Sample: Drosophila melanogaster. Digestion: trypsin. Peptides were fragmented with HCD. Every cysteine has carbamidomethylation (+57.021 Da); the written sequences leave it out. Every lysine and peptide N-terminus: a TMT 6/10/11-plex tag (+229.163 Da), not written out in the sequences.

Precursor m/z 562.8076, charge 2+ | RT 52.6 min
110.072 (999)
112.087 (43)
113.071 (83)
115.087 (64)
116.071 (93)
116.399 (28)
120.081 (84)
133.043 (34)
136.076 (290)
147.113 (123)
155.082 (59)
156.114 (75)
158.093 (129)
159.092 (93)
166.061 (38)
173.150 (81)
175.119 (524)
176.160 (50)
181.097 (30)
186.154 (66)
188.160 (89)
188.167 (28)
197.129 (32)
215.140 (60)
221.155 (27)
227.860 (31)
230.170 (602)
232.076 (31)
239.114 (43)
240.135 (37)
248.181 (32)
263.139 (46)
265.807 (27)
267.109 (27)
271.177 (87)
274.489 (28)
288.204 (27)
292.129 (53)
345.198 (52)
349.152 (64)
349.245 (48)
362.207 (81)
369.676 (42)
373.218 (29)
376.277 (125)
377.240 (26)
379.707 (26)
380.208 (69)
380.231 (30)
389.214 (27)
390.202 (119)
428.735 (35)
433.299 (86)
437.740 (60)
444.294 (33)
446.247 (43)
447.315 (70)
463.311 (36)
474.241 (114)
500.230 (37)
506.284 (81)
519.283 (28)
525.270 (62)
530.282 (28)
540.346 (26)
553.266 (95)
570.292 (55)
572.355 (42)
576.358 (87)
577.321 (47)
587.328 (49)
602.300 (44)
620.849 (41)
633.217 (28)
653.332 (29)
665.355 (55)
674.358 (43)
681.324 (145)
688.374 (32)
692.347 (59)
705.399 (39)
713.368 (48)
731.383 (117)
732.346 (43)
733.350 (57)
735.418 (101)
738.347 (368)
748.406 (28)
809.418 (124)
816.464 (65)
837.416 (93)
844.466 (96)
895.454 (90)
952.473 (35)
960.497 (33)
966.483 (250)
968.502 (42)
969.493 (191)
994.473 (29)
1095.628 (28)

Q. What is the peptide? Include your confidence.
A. CYQGVLR [secure, 99%]

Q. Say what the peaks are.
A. {"imm(R-NH3)": 112.087, "imm(C(cam))": 133.043, "imm(Y)": 136.076, "y1-NH3": 158.093, "y1": 175.119, "intact tag": 230.170, "y2-NH3": 271.177, "y2": 288.204, "int. YQG": 349.152, "a1": 362.207, "b1": 390.202, "y4": 444.294, "a2": 525.270, "b2": 553.266, "y5": 572.355, "a3": 653.332, "b3": 681.324, "y6": 735.418, "b4": 738.347, "a5": 809.418, "b5": 837.416}